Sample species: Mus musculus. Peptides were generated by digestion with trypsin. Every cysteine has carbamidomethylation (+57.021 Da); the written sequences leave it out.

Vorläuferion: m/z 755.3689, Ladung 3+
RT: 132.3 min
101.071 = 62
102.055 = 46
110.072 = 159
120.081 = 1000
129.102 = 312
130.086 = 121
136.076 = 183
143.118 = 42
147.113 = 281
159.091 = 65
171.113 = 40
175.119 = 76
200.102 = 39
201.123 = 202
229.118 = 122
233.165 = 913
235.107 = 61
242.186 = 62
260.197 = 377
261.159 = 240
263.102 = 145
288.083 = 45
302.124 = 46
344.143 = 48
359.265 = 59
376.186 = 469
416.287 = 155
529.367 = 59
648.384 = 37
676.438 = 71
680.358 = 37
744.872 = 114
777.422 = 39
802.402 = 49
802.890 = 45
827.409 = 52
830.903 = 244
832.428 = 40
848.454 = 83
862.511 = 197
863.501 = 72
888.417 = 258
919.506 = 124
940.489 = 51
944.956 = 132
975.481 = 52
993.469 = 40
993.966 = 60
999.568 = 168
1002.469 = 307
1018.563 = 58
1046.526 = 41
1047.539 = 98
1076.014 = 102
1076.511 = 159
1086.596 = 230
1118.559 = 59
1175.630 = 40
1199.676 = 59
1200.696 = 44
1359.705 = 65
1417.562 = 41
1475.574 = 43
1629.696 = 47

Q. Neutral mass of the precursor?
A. The neutral mass is 2263.085 Da, from (m/z − 1.00728) × 3.

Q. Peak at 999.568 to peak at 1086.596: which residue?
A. The distance between the peaks is 87.028, which fits the residue mass of serine (S), 87.032.

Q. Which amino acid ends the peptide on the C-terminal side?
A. That is lysine (K).

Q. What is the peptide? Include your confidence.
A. IFDLDGDECLSHGEFLGVLK (confidence 0.99)

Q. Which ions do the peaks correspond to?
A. {"imm(E)": 102.055, "imm(H)": 110.072, "imm(F)": 120.081, "y1-H2O": 129.102, "y1-NH3": 130.086, "internal LG-CO": 143.118, "y1": 147.113, "internal LG": 171.113, "internal LS": 201.123, "internal DL": 229.118, "a2": 233.165, "internal FD-CO": 235.107, "y2-H2O": 242.186, "y2": 260.197, "b2": 261.159, "internal FD": 263.102, "internal DGD": 288.083, "internal DLD": 344.143, "y3": 359.265, "b3": 376.186, "y4": 416.287, "y5": 529.367, "y6": 676.438, "y12^2": 680.358, "y13^2": 744.872, "y14^2": 802.402, "y15^2": 830.903, "y8": 862.511, "y16^2": 888.417, "y17^2": 944.956, "y18-H2O^2": 993.469, "y18-H2O^2 M+1": 993.966, "y9": 999.568, "y18^2": 1002.469, "y19^2": 1076.014, "y19^2 M+1": 1076.511, "y10": 1086.596, "y11": 1199.676, "y12": 1359.705}

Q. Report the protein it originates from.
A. Calcium uptake protein 2, mitochondrial (Micu2, Q8CD10), residues 370 to 389.